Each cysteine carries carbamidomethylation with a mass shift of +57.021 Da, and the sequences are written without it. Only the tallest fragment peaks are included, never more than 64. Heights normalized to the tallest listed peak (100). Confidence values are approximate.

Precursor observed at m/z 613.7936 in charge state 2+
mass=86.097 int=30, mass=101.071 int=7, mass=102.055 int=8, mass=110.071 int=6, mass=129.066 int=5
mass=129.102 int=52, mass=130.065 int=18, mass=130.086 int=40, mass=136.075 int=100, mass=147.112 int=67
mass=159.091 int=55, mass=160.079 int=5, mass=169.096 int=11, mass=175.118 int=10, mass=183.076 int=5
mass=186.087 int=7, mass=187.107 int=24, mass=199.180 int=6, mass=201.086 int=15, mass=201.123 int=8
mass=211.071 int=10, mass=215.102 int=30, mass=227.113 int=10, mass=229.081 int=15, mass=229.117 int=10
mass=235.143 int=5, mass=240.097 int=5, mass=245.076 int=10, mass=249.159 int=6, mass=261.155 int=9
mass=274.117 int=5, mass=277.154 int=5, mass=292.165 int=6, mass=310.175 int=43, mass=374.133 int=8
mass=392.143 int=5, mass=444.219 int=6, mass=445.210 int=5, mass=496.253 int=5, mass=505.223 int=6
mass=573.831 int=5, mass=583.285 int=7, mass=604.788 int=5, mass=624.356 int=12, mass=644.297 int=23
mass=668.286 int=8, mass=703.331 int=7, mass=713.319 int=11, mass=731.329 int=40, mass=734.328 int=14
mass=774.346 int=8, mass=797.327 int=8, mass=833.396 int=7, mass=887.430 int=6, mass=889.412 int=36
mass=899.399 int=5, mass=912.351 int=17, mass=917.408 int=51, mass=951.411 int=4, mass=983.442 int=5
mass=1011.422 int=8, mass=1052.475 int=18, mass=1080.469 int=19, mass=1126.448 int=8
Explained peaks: immonium E at 102.06 | y1-H2O+ at 129.10 | y1-NH3+ at 130.09 | immonium Y at 136.08 | y1+ at 147.11 | immonium W at 159.09 | AE-H2O internal at 183.08 | AE internal at 201.09 | b2-NH3+ at 227.11 | SW internal at 274.12 | y2-H2O+ at 292.17 | y2+ at 310.18 | b4+ at 444.22 | y3+ at 496.25 | y4+ at 583.29 | precursor-H2O++ at 604.79 | b6+ at 644.30 | a7+ at 703.33 | b7-H2O+ at 713.32 | b7+ at 731.33 | a8+ at 889.41 | b8-H2O+ at 899.40 | b8+ at 917.41 | y8+ at 983.44 | a9+ at 1052.48 | b9+ at 1080.47
Peptide call: SRAEAESWYK
Estimated probability: 99%
Mods: none
Formula: C54H79N15O18
Error: -0.1 ppm
Matched intensity: 64%
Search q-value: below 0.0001
Residues the ladder does not order: S1-R2, A3-E4, A5-E6

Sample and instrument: The sample derives from Sparus aurata. Sample conditions: material: skin mucus; treatment: hypoxia. The proteins were cleaved with trypsin. Analysis was carried out on Q Exactive.